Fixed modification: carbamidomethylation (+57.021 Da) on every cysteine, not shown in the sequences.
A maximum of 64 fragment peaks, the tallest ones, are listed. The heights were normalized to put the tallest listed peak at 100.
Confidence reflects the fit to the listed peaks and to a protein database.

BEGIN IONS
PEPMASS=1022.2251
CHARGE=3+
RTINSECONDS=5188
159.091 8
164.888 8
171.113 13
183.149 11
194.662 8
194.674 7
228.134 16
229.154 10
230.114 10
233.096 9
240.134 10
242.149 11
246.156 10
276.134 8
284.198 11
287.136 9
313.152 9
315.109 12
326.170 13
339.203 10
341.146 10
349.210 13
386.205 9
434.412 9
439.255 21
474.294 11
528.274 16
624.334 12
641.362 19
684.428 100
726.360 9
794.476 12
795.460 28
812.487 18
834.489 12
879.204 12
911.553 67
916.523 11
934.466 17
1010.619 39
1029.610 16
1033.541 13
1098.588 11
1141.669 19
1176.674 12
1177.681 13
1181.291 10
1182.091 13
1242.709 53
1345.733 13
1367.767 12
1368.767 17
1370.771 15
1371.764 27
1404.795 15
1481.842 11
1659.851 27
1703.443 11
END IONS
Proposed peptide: AVATNAIKFLFGGLSGM[+15.9949]GATMVVQPLDLVK - high, 99%
Formula: C139H230N34O39S2
Precursor mass error: +1.1 ppm
Share of listed intensity explained: 62%
Bond coverage: 15 of 29
Precursor neutral mass: 3063.653 Da
Stretches of unproven order: A1-V2, T4-A6, K8-F9, G12-M17, G18-A19, P25-L26, D27-K30
Ion assignments: {"y4": 474.29, "y6 +PL": 684.43, "y7 +Q": 812.49, "y8 +V": 911.55, "y9 +V": 1010.62, "y10 +M": 1141.67, "y11 +T": 1242.71, "y13 +GA": 1370.77, "b2 +AV": 171.11, "b3 +A": 242.15, "b6 +TNA": 528.27, "b7 +I": 641.36, "b9 +KF": 916.52, "b10 +L": 1029.61, "b11 +F": 1176.67, "y2-NH3": 229.15, "y7-H2O": 794.48, "y7-NH3": 795.46, "b7-NH3": 624.33, "VQ internal": 228.13, "GAT internal": 230.11, "TM internal": 233.10, "ATN internal": 287.14, "PLD internal": 326.17, "QPL internal": 339.20, "VATN internal": 386.21, "PLDL internal": 439.26, "b11 isotope": 1177.68}

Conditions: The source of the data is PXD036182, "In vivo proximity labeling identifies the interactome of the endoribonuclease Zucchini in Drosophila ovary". The sample comes from Drosophila melanogaster. The sample: material: ovary; genotype: transgenic Zucchini-TurboID; treatment: bait: Zucchini-TurboID; extract: streptavidin-enriched biotinylated peptides. Digestion protease: trypsin. Instrument used: Orbitrap Eclipse. Fragmentation used: HCD.